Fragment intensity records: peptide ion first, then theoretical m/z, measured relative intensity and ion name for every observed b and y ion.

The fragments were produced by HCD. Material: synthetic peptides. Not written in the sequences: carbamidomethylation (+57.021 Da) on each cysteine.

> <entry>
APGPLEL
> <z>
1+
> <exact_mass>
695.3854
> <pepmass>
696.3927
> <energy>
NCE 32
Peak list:
(169.097,19.0) = b2
(226.119,7.0) = b3
(261.145,11.0) = y2
(323.171,9.0) = b4
(374.229,5.0) = y3
(436.255,32.0) = b5
(471.281,51.0) = y4
(528.303,21.0) = y5
(565.298,36.0) = b6
(625.356,100.0) = y6
END

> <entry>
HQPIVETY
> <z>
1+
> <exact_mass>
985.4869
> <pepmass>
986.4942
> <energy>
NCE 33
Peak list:
(182.081,4.0) = y1
(266.125,100.0) = b2
(283.129,14.0) = y2
(363.178,2.0) = b3
(412.171,5.0) = y3
(476.262,15.0) = b4
(511.240,3.0) = y4
(575.330,11.0) = b5
(704.373,10.0) = b6
(721.377,47.0) = y6
(849.435,2.0) = y7
END

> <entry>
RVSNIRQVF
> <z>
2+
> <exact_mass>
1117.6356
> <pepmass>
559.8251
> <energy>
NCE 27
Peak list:
(166.086,53.0) = y1
(256.177,5.0) = b2
(265.155,9.0) = y2
(363.722,51.0) = b6++
(427.751,34.0) = b7++
(457.252,9.0) = b4
(477.286,100.0) = b8++
(570.336,19.0) = b5
(662.398,6.0) = y5
(726.437,10.0) = b6
(863.473,18.0) = y7
(962.542,26.0) = y8
END

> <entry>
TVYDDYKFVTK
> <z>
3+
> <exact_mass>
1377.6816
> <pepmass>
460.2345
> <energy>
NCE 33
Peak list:
(147.113,61.0) = y1
(201.123,60.0) = b2
(248.160,100.0) = y2
(311.700,3.0) = y5++
(347.229,32.0) = y3
(393.231,41.0) = y6++
(450.745,33.0) = y7++
(494.297,95.0) = y4
(508.258,61.0) = y8++
(589.790,84.0) = y9++
(594.241,2.0) = b5
(622.392,56.0) = y5
(785.456,42.0) = y6
(885.399,1.0) = b7
(900.483,48.0) = y7
(1015.509,64.0) = y8
(1032.467,4.0) = b8
(1178.573,7.0) = y9
END

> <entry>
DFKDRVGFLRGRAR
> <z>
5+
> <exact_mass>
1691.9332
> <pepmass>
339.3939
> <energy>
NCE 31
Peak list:
(175.119,100.0) = y1
(230.143,9.4) = y4++
(246.156,9.4) = y2
(311.523,21.9) = y8+++
(344.546,26.6) = y9+++
(396.579,31.2) = y10+++
(434.922,75.0) = y11+++
(466.780,21.9) = y8++
(477.620,54.7) = y12+++
(516.315,20.3) = y9++
END

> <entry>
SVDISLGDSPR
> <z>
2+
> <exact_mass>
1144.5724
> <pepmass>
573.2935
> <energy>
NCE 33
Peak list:
(175.119,6.0) = y1
(187.108,41.0) = b2
(272.172,8.0) = y2
(302.135,80.0) = b3
(359.204,35.0) = y3
(415.219,6.0) = b4
(474.231,6.0) = y4
(502.251,4.0) = b5
(531.252,52.0) = y5
(644.336,31.0) = y6
(731.368,100.0) = y7
(844.452,23.0) = y8
(959.479,68.0) = y9
END